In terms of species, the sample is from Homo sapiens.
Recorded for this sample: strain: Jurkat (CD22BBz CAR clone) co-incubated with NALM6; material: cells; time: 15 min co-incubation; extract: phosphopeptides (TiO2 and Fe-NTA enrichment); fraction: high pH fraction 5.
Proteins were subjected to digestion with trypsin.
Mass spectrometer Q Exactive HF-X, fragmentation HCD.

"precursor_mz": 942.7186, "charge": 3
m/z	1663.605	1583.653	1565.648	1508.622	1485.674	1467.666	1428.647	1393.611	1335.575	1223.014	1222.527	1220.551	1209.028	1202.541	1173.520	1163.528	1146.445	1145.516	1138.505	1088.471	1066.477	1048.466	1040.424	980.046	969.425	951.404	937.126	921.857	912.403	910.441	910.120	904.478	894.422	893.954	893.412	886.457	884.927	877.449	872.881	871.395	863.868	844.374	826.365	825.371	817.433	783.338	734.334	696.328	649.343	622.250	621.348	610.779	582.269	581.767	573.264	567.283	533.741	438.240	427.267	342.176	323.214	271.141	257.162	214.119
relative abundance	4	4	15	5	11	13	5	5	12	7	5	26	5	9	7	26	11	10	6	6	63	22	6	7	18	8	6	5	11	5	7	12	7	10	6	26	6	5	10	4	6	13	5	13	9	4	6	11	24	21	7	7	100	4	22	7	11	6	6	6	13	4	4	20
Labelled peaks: 323.21 is y3 +AAR[Label:13C(6)]; 438.24 is y4 +D; 567.28 is y5 +E; 696.33 is y6 +E; 825.37 is y7 +E; 912.40 is y8 +S; 969.43 is y9 +G; 1066.48 is y10 +P; 533.74 is y10 2+; 1163.53 is y11 +P; 582.27 is y11 2+; 1220.55 is y12 +G; 610.78 is y12 2+; 1335.58 is y13 +D; 921.86 is y18 2+; 214.12 is b3 +AAA; 342.18 is b5 +AG; 649.34 is b8 +LGH; 817.43 is b10 +PA; 1138.51 is b13 +S[Phospho]PG; 1663.61 is b18; 951.40 is y9-H2O; 1048.47 is y10-H2O; 1145.52 is y11-H2O; 573.26 is y11-H2O 2+; 1202.54 is y12-H2O; 872.88 is y18-H3PO4 2+; 1040.42 is y21-H3PO4 2+; 886.46 is b11-H3PO4; 1508.62 is b17-H3PO4; 1565.65 is b18-H3PO4; 621.35 is a8; 271.14 is int(AAAG)
Possible peptides:
1) AAAAGLGHPAS[Phospho]PGGS[Phospho]EDGPPGSEEEDAAR[Label:13C(6)] [0.99]
Modifications: phosphorylation on S11, phosphorylation on S15 and a heavy SILAC label on R29; Theoretical neutral mass: 2825.1274 Da; Cleavages seen: 17 of 28; Species: Homo sapiens